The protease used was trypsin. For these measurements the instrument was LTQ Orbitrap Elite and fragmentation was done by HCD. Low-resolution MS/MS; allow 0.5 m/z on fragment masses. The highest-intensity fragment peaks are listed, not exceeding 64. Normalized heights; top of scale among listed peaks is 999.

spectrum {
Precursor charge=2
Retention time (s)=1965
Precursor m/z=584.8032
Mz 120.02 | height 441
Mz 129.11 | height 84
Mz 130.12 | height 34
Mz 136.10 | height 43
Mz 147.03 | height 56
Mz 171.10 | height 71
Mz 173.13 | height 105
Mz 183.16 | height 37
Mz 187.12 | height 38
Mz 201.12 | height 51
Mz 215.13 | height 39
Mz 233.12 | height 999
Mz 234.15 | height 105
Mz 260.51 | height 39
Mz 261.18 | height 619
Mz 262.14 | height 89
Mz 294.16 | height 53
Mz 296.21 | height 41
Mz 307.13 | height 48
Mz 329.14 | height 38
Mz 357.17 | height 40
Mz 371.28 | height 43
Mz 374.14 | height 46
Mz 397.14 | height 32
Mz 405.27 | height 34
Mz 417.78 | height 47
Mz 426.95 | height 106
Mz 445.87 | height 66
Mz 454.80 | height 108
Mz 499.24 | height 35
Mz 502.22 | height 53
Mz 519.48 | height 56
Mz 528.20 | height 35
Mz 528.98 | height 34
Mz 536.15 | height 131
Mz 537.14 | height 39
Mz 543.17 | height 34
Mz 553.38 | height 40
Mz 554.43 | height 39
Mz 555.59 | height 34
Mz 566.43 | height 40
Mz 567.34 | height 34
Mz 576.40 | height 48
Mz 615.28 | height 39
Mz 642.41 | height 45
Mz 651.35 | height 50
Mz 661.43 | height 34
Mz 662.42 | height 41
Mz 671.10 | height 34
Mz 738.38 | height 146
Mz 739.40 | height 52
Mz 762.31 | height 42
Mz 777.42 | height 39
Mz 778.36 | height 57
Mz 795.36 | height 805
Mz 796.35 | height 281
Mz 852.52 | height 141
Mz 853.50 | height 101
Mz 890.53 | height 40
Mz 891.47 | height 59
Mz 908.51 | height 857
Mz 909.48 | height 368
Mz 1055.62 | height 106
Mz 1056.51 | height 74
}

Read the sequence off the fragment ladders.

At charge 2+, a precursor m/z of 584.8032 gives a neutral mass of 1167.592 Da.

The y ions, taken from the C-terminus, build up from water plus a proton (19.018):
y1 147.03: +128.01 = K/Q
y2 294.16: +147.13 = F
y4 536.15: +241.99 = a gap consistent with E + L/I, or K/Q + N
y5 651.35: +115.20 = D
y6 738.38: +87.03 = S
y7 795.36: +56.98 = G
y8 908.51: +113.15 = L/I
y9 1055.62: +147.11 = F
From the last y ion to the whole peptide (MH+): 112.98 = L/I

Reading, N- to C-terminus: LFLGSD(241.99 Da)F(K/Q) (unresolved stretches are given as masses). Each L may be isoleucine.

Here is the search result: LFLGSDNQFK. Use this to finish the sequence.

241.99 Da is NQ, whose residues add up to 242.102.
Whole peptide: calculated 1167.592 Da, measured 1167.592.

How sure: 99%
Explained peaks: [(147.03, "y1"), (294.16, "y2"), (536.15, "y4"), (651.35, "y5"), (738.38, "y6"), (795.36, "y7"), (908.51, "y8"), (454.80, "y8^2"), (1055.62, "y9"), (261.18, "b2"), (129.11, "y1-18"), (405.27, "y3-17"), (777.42, "y7-18"), (778.36, "y7-17"), (890.53, "y8-18"), (891.47, "y8-17"), (615.28, "b6-18"), (233.12, "a2"), (120.02, "immonium F"), (537.14, "y4+i"), (739.40, "y6+i"), (796.35, "y7+i"), (909.48, "y8+i"), (1056.51, "y9+i")]